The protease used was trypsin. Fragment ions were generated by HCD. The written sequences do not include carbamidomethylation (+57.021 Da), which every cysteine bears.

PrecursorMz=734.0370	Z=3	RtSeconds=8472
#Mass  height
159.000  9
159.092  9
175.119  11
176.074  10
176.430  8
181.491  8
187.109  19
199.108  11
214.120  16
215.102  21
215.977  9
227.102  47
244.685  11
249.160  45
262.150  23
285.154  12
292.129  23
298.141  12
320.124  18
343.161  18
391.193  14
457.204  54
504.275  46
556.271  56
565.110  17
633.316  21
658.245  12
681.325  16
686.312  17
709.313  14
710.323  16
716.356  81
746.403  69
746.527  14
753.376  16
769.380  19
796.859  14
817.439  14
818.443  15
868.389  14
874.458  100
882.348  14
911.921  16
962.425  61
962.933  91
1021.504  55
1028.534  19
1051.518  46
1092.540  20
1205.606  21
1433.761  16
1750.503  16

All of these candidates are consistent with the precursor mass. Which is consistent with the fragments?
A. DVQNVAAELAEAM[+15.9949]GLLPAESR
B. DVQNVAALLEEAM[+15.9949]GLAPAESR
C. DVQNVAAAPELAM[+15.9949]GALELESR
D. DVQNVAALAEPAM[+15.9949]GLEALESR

Answer: C (DVQNVAAAPELAM[+15.9949]GALELESR).

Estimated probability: 99%
Fragment matches: {"175.119": "y1", "262.150": "y2", "391.193": "y3", "504.275": "y4", "633.316": "y5", "746.403": "y6", "817.439": "y7", "874.458": "y8", "1021.504": "y9", "1092.540": "y10", "1205.606": "y11", "716.356": "y13^2+", "215.102": "b2", "343.161": "b3", "457.204": "b4", "556.271": "b5", "769.380": "b8", "1028.534": "y10-64", "681.325": "b7-17", "187.109": "a2", "199.108": "int PE-28", "214.120": "int NV", "227.102": "int PE", "285.154": "int NVA", "298.141": "int APE"}